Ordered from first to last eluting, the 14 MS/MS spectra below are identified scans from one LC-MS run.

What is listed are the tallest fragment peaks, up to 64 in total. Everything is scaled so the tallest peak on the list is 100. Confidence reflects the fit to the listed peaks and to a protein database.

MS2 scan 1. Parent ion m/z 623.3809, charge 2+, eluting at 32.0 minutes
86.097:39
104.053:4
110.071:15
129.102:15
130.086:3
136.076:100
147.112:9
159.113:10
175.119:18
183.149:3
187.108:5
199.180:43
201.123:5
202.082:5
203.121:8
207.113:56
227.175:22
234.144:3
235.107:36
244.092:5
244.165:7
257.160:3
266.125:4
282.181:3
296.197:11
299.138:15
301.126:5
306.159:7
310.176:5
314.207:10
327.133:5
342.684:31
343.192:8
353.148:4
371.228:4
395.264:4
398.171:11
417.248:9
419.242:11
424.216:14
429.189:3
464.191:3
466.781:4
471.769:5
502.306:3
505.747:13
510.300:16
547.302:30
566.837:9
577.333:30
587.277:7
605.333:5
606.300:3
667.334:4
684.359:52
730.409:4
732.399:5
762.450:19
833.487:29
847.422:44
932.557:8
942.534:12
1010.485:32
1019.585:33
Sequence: ILSVAGKPGLYK [confident, 99%]
Chemical formula: C59H100N14O15
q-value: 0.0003
Residues whose order the peaks leave open: G6-K7, P8-L10
Peak annotations:
Y immonium	136.076
a(2)	199.180
L/I immonium	86.097
y(10)	1019.585
y(5)	577.333
y(8)	833.487
b(2)	227.175
y(7)	762.450
y(10)^2	510.300
y(1)-18	129.102
b(3)-18	296.197
int SV-28	159.113
b(3)	314.207
y(8)^2	417.248
y(1)	147.112
y(11)^2	566.837
y(9)	932.557
int SV	187.108
y(2)	310.176
int LS	201.123
y(9)^2	466.781
int LSVA	371.228
b(4)-18	395.264
y(1)-17	130.086
int AGK	257.160
Probably co-isolated: AYYYHQLMR, 2+, precursor 622.80. Ions: y(1) 175.119, b(2) 235.107, y(2) 306.159, b(3) 398.171, y(3) 419.242, y(4) 547.302, y(5) 684.359, y(6) 847.422, y(7) 1010.485

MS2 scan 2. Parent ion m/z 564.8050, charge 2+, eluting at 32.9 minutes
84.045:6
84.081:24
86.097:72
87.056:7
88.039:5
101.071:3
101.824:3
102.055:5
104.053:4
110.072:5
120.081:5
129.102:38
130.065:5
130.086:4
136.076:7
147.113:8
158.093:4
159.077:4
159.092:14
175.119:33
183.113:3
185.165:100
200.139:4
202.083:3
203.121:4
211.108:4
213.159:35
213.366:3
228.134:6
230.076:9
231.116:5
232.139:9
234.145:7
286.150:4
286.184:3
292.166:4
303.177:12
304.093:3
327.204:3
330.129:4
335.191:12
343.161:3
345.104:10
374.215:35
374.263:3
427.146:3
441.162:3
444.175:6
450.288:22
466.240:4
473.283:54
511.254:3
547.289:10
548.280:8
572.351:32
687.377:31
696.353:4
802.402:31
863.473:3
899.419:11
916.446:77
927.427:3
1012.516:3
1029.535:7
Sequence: VLNDDVVAAGR [confident, 99%]
Chemical formula: C47H81N15O17
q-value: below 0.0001
Residues whose order the peaks leave open: none
Peak annotations:
a(2)	185.165
y(9)	916.446
L/I immonium	86.097
y(5)	473.283
y(4)	374.215
b(2)	213.159
y(1)	175.119
y(6)	572.351
y(7)	687.377
y(8)	802.402
y(3)	303.177
y(9)-17	899.419
int NDD	345.104
int ND	230.076
y(2)	232.139
y(10)	1029.535
N immonium	87.056
int LN	228.134
int NDDV	444.175
D immonium	88.039
y(3)-17	286.150
y(1)-17	158.093
int LN-28	200.139
int DDV	330.129
int LND	343.161
b(3)	327.204
int ND-28	202.083

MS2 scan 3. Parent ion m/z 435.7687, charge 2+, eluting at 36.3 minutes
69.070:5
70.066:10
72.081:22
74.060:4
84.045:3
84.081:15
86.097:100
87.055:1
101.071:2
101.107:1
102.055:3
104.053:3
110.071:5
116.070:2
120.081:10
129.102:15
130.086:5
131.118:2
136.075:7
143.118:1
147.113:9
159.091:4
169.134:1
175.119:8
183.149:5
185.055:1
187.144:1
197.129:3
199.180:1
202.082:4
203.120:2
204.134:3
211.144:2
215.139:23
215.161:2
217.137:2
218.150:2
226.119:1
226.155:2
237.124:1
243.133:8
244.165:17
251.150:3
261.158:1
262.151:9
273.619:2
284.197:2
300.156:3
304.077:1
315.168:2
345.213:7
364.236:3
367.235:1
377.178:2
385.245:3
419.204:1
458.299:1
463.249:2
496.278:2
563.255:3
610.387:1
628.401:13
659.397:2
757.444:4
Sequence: IEGLITPK [confident, 99%]
Chemical formula: C40H71N9O12
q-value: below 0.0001
Protein match: O-succinylhomoserine sulfhydrylase (metZ, A0ABY0U0C2)
Residues whose order the peaks leave open: none
Peak annotations:
L/I immonium	86.097
a(2)	215.139
y(2)	244.165
K-17 immonium	84.081
y(1)-18	129.102
y(6)	628.401
P immonium	70.066
y(1)	147.113
b(2)	243.133
y(3)	345.213
y(1)-17	130.086
y(7)	757.444
T immonium	74.060
E-18 immonium	84.045
b(3)	300.156
E immonium	102.055
int GLIT	385.245
int GLI	284.197
y(2)-18	226.155
K immonium	101.107
y(6)-18	610.387
y(4)	458.299

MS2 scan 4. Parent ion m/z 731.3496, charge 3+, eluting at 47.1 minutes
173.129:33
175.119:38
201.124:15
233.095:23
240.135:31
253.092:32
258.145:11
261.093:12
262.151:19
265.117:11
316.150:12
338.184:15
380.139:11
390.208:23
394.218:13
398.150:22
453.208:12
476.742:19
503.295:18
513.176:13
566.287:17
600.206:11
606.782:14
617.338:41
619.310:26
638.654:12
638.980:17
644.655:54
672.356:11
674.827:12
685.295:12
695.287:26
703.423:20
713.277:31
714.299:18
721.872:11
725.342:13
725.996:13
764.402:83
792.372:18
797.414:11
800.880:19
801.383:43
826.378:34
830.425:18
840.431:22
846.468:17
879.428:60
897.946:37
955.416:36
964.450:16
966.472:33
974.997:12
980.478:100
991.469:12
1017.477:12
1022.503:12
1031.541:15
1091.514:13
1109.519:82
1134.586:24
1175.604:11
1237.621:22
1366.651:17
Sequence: MEHDSLIEKETDFNINTR [confident, 99%]
Chemical formula: C92H146N26O34S
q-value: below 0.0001
Residues whose order the peaks leave open: M1-E2, N16-T17
Peak annotations:
y(8)	980.478
y(6)	764.402
y(9)	1109.519
y(7)	879.428
y(16)^3	644.655
y(5)	617.338
y(1)	175.119
y(15)^2	897.946
b(8)	955.416
b(7)	826.378
y(16)^2	966.472
int SL-28	173.129
int HD	253.092
int EK-18	240.135
b(6)-18	695.287
y(10)^2	619.310
a(2)	233.095
y(3)	390.208
b(3)	398.150
y(14)^2	840.431
y(10)	1237.621
y(4)	503.295
y(11)	1366.651
int SL	201.124
b(10)^2	606.782
y(9)-18	1091.514
b(4)	513.176
parent-18^3	725.342
int HDSL	453.208
b(2)	261.093
int DSL	316.150
y(11)-18^2	674.827
b(3)-18	380.139
b(5)	600.206
int EK	258.145

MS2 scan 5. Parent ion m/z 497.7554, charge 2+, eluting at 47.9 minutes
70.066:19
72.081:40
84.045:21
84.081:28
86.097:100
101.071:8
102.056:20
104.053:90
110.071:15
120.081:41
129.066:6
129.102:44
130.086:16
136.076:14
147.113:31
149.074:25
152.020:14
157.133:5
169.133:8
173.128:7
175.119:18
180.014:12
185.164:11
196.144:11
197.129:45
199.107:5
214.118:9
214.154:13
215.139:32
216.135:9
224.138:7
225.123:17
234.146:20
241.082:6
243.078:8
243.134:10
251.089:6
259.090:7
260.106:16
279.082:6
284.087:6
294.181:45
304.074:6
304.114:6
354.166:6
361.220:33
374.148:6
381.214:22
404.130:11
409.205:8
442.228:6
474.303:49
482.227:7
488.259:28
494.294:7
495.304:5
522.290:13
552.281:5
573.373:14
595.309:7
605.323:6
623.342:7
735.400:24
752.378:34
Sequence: MQNVLDFK [confident, 99%]
Chemical formula: C44H71N11O13S
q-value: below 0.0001
Residues whose order the peaks leave open: M1-Q2
Peak annotations:
L/I immonium	86.097
M immonium	104.053
y(2)	294.181
y(1)-18	129.102
F immonium	120.081
V immonium	72.081
y(1)	147.113
K-17 immonium	84.081
y(6)	735.400
Q-17 immonium	84.045
b(2)	260.106
y(1)-17	130.086
y(4)	522.290
b(2)-17	243.078
Q immonium	101.071
y(3)	409.205
b(3)	374.148
int NVLD	442.228

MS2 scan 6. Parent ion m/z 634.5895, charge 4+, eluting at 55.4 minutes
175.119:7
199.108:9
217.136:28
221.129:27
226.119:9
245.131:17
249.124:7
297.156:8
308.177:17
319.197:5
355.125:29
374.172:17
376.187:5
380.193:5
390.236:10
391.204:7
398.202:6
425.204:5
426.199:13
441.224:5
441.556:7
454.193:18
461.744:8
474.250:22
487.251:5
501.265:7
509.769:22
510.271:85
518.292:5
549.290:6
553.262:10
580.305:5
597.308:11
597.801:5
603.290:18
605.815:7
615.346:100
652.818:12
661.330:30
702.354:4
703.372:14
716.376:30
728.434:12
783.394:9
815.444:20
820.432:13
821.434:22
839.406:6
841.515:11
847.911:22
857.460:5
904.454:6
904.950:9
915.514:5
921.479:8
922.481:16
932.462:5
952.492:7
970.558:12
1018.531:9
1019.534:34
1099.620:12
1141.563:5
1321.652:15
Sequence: YARPDKGELYQPFEILPQATAK [confident, 99%]
Chemical formula: C117H179N29O34
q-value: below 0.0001
Residues whose order the peaks leave open: Y1-R3, P4-D5, K6-Y10, P12-F13, T20-K22
Peak annotations:
y(6)	615.346
b(11)^2	661.330
b(14)^2	847.911
b(5)	603.290
y(6)^2	308.177
int PFE	374.172
b(11)	1321.652
y(10)-18	1099.620
y(9)	970.558
y(7)	728.434
b(11)-17^2	652.818
y(8)	841.515
b(10)^2	597.308
y(4)	390.236
b(13)^2	783.394
b(15)^2 M+1	904.950
int PQA	297.156
y(5)-17	501.265
b(11)^3 M+1	441.556
b(3)	391.204
b(16)-17^2	952.492
b(15)^2	904.454
b(14)-17^2	839.406
int PDKG	398.202
b(11)^3	441.224
y(5)	518.292
y(3)	319.197

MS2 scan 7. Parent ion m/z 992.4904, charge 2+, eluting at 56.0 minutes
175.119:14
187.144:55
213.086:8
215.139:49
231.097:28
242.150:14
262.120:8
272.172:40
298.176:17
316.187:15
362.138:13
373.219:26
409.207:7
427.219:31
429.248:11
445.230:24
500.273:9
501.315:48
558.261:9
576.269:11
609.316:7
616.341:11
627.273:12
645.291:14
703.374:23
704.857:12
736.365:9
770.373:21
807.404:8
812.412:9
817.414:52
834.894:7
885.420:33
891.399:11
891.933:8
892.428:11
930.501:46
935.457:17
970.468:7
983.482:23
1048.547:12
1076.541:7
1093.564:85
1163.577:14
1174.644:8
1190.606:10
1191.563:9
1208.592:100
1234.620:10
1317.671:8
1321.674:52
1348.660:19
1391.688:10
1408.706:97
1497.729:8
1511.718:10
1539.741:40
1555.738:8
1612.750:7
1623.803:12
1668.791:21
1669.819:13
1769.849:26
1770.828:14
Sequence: TLTEMSLDYLNSDKTPR [confident, 99%]
Chemical formula: C84H138N22O31S
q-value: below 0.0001
Residues whose order the peaks leave open: T1-L2
Peak annotations:
y(10)	1208.592
y(12)	1408.706
y(9)	1093.564
a(2)	187.144
y(11)	1321.674
y(7)	817.414
b(2)	215.139
y(4)	501.315
y(8)	930.501
y(2)	272.172
y(13)	1539.741
y(15)^2	885.420
b(4)-18	427.219
int TE	231.097
y(3)	373.219
y(15)	1769.849
b(4)	445.230
parent-18^2	983.482
y(6)	703.374
y(13)^2	770.373
y(14)	1668.791
b(3)-18	298.176
b(3)	316.187
b(6)-18	645.291
y(1)	175.119
int TEM	362.138
y(12)^2	704.857
y(5)	616.341
b(5)	576.269
y(12)-17	1391.688
b(5)-18	558.261
y(10)-17	1191.563
int TE-18	213.086
y(9)-17	1076.541
y(14)^2	834.894

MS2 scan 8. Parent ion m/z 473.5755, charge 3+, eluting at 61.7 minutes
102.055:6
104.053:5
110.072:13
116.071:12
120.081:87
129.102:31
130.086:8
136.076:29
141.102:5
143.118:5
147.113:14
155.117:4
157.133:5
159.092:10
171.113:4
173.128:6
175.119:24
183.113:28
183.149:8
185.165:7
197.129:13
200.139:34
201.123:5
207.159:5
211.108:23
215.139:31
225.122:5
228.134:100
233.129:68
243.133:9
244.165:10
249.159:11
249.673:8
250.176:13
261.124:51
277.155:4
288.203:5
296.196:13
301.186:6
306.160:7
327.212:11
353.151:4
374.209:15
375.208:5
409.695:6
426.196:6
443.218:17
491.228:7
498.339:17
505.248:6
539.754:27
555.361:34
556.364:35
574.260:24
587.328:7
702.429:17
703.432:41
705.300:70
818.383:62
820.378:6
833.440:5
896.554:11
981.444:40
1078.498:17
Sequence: LNIPYIMMHMR [confident, 99%]
Chemical formula: C63H103N17O14S3
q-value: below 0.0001
Residues whose order the peaks leave open: L1-N2
Peak annotations:
b(2)	228.134
y(5)	705.300
int PY-28	233.129
y(6)	818.383
int PY	261.124
y(7)	981.444
a(2)	200.139
Y immonium	136.076
y(8)^2	539.754
y(1)	175.119
y(4)	574.260
b(2)-17	211.108
y(3)	443.218
y(8)	1078.498
int IPY	374.209
H immonium	110.072
int YI-28	249.159
y(7)^2	491.228
y(2)	306.160
y(6)^2	409.695
y(3)-17	426.196
int PYIM	505.248
M immonium	104.053
y(5)^2	353.151
int YI	277.155

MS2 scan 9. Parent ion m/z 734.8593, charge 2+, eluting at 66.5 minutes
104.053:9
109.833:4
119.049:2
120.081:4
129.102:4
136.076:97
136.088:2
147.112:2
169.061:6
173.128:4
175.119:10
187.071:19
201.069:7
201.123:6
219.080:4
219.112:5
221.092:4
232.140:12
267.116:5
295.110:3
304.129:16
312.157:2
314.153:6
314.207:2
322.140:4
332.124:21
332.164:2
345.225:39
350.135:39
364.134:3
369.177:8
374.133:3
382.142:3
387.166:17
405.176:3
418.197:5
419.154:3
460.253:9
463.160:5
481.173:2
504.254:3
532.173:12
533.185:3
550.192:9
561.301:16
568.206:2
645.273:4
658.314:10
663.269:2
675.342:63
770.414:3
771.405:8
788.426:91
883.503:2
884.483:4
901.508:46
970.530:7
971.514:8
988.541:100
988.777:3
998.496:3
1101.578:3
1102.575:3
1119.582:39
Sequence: EGYMSLLNTDLGR [confident, 99%]
Chemical formula: C62H101N17O22S
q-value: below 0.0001
Protein match: Xylose isomerase (xylA, A0ABY0U5Z1)
Residues whose order the peaks leave open: E1-G2
Peak annotations:
y(9)	988.541
Y immonium	136.076
y(7)	788.426
y(6)	675.342
y(8)	901.508
y(3)	345.225
b(3)	350.135
y(10)	1119.582
b(3)-18	332.124
b(2)	187.071
y(5)	561.301
y(2)	232.140
y(6)-17	658.314
y(1)	175.119
M immonium	104.053
b(5)-18	550.192
y(4)	460.253
y(9)-17	971.514
y(7)-17	771.405
int MS-18	201.069
y(9)-18	970.530
int SL	201.123
b(2)-18	169.061
int MSL-18	314.153
b(4)-18	463.160
int YM-28	267.116
int SL-28	173.128
int GY	221.092
a(3)	322.140
int MS	219.080
y(8)-17	884.483
y(7)-18	770.414
int YMS-18	364.134
int YM	295.110
y(10)-18 M+1	1102.575
int YMS	382.142
y(10)-18	1101.578
int MSL	332.164
b(5)	568.206
y(8)-18	883.503
b(4)	481.173
int SLL	314.207

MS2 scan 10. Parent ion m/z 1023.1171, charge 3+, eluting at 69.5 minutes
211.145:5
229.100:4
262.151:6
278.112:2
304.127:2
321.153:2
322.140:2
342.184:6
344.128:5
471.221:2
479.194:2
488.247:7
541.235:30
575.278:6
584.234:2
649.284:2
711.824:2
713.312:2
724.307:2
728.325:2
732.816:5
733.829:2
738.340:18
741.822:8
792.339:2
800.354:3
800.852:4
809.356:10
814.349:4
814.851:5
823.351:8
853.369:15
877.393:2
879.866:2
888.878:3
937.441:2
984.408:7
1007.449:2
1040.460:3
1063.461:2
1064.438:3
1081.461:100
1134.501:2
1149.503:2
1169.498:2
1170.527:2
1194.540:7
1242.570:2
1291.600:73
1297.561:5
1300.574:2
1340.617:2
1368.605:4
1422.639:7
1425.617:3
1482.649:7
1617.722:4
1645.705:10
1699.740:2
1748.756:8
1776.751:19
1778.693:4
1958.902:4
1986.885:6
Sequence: YGTFDWNREQAGGYMPIPMDYSPESR [confident, 99%]
Chemical formula: C136H191N35O43S2
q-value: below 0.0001
Residues whose order the peaks leave open: Y1-T3, F4-D5, W6-R8, P23-E24, S25-R26
Peak annotations:
y(9)	1081.461
y(11)	1291.600
y(9)^2	541.235
b(15)	1776.751
y(6)	738.340
y(7)	853.369
b(14)	1645.705
a(15)	1748.756
b(13)^2	741.822
b(14)^2	823.351
y(8)	984.408
y(12)	1422.639
y(10)	1194.540
y(4)	488.247
b(13)	1482.649
y(5)	575.278
b(17)	1986.885
y(2)	262.151
int MPI	342.184
b(10)	1297.561
b(14)-18^2 M+1	814.851
b(13)-18^2	732.816
int PMD	344.128
int PI	211.145
b(14)-18^2	814.349
int MP	229.100
b(11)	1368.605
b(15)^2	888.878
b(12)	1425.617
y(9)-17	1064.438
b(8)	1040.460
y(21)^2	1242.570
b(3)	322.140
y(12)^2	711.824
y(9)-18	1063.461
b(9)	1169.498
b(5)	584.234
int GGY	278.112
b(12)^2	713.312
b(3)-18	304.127
y(15)	1699.740
y(4)-17	471.221
b(10)^2	649.284
b(15)-18^2	879.866

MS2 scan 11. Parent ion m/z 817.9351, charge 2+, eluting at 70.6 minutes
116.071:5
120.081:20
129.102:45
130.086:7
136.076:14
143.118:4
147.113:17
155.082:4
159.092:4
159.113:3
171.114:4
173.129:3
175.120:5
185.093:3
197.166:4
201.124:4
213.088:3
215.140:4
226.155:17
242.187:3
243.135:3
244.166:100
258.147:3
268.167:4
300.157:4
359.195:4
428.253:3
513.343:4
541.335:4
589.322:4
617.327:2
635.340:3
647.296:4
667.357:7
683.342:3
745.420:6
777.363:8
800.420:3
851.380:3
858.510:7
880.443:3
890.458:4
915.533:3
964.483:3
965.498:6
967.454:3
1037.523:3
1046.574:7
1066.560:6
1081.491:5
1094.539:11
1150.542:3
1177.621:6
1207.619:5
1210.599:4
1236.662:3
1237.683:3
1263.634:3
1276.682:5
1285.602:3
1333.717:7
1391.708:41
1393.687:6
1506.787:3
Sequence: KLGELGFLGMMVDPK [confident, 99%]
Chemical formula: C74H123N17O20S2
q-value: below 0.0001
Residues whose order the peaks leave open: G3-E4
Peak annotations:
y(2)	244.166
y(1)-18	129.102
b(13)	1391.708
F immonium	120.081
y(1)	147.113
y(2)-18	226.155
y(10)	1094.539
y(7)	777.363
b(8)	858.510
y(1)-17	130.086
b(10)	1046.574
y(13)	1393.687
b(11)	1177.621
b(7)	745.420
y(11)	1207.619
b(12)	1276.682
int LGE	300.157
int LG-28	143.118
a(5)	513.343
y(3)	359.195
int EL-28	215.140
b(5)	541.335
y(8)	890.458
int LG	171.114
b(2)	242.187
int DP	213.088
y(9)	1037.523
b(4)	428.253
b(9)	915.533
int EL	243.135
y(14)	1506.787
int DP-28	185.093

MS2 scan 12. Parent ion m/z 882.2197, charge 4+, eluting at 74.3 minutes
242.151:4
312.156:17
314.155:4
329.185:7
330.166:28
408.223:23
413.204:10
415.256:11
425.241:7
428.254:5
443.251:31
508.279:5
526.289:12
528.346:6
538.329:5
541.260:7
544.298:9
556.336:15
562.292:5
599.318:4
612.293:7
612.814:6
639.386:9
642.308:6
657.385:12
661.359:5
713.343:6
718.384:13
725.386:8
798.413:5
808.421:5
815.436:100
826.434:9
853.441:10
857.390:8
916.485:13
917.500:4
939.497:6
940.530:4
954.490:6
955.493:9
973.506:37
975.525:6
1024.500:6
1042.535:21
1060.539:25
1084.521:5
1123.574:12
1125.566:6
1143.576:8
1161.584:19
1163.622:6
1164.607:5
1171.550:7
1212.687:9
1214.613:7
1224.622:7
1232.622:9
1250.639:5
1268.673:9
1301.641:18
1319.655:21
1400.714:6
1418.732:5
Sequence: LSEIITPSVEQALQGNVSGLAVSATSGTPGSTANIR [probable, 90%]
Chemical formula: C149H253N43O55
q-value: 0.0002
Residues whose order the peaks leave open: L1-E3, P7-V9, E10-A12, L13-A21, S31-R36
Peak annotations:
y(8)	815.436
y(10)	973.506
b(4)	443.251
b(3)	330.166
y(11)	1060.539
y(8)^2	408.223
y(14)	1319.655
y(11)-18	1042.535
y(12)	1161.584
y(14)-18	1301.641
b(3)-18	312.156
b(5)	556.336
y(9)	916.485
y(7)	718.384
b(6)	657.385
a(4)	415.256
int PSVE	413.204
y(13)	1232.622
b(12)	1268.673
y(10)-18	955.493
y(12)-18	1143.576
b(4)-18	425.241
y(13)-18	1214.613
int PSVEQ	541.260
int SGLA	329.185
y(15)-18	1400.714
y(15)	1418.732
y(6)	661.359
b(5)-18	538.329
y(8)-17	798.413
b(9)	940.530
int LQ	242.151

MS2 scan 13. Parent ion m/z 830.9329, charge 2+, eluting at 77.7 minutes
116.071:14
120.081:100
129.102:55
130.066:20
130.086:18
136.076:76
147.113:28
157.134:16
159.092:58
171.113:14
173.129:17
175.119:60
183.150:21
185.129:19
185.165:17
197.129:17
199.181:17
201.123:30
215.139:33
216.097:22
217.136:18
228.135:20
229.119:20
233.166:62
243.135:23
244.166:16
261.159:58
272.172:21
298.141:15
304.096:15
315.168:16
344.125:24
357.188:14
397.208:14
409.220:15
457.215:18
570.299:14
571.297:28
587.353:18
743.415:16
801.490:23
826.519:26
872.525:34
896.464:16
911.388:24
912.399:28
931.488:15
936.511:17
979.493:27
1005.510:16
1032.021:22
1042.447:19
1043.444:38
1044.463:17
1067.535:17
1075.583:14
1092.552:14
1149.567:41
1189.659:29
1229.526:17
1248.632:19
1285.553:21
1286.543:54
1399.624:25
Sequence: GLIEVGSFDTALWPR [probable, 90%]
Chemical formula: C77H117N19O22
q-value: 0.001
Residues whose order the peaks leave open: G1-L2, I3-E4, F8-D9, T10-W13
Peak annotations:
F immonium	120.081
y(1)	175.119
W immonium	159.092
y(10)	1149.567
y(2)	272.172
y(11)	1248.632
y(6)	743.415
y(8)	1005.510
y(9)	1092.552
b(2)	171.113

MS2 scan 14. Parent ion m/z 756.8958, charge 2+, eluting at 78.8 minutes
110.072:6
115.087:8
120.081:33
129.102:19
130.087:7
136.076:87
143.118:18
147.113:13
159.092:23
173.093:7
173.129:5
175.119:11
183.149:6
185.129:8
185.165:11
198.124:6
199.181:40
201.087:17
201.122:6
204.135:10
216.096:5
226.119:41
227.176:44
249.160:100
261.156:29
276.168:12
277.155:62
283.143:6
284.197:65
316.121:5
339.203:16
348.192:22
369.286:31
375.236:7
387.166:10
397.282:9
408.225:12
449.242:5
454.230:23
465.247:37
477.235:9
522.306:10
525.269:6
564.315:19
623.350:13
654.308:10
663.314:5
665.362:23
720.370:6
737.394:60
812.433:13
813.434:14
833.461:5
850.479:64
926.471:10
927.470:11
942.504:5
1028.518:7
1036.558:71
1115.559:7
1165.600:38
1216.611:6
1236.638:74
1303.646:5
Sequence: YLAEWLNTFVTR [confident, 99%]
Chemical formula: C72H105N17O19
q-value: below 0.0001
Residues whose order the peaks leave open: Y1-L2
Peak annotations:
a(2)	249.160
Y immonium	136.076
y(10)	1236.638
y(8)	1036.558
y(7)	850.479
b(2)	277.155
y(6)	737.394
y(9)	1165.600
F immonium	120.081
W immonium	159.092
b(3)	348.192
int AE	201.087
y(5)	623.350
y(2)	276.168
y(1)	175.119
y(4)	522.306
int AEW	387.166
b(4)	477.235
int LA	185.129
y(3)	375.236
int AE-28	173.093
y(6)-17	720.370
int VT	201.122
a(4)	449.242
int VT-28	173.129
b(5)	663.314
Probably co-isolated: LLGIPQLDAETSTNFTVGFGGK, 3+, precursor 755.73. Ions: y(1) 147.113, y(2) 204.135, b(2) 227.176, y(3) 261.156, b(3) 284.197, b(4) 397.282, y(4) 408.225, y(5) 465.247, y(6) 564.315, y(7) 665.362, y(8) 812.433, y(9) 926.471

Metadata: Species: Maribacter sp. MAR_2009_72. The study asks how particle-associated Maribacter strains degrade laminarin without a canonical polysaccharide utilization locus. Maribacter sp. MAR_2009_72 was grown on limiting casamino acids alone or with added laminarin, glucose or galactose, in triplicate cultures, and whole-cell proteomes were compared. Experimental condition: strain: MAR_2009_72 (DSM 29384); material: cells; medium: HaHa_100V with 0.3 g/L casamino acids; treatment: galactose; dose: 2 g/L; time: harvest at OD600 0.25. The protein sample was treated with trypsin for digestion. Mass spectrometer: Q Exactive HF. Fragmentation method: HCD.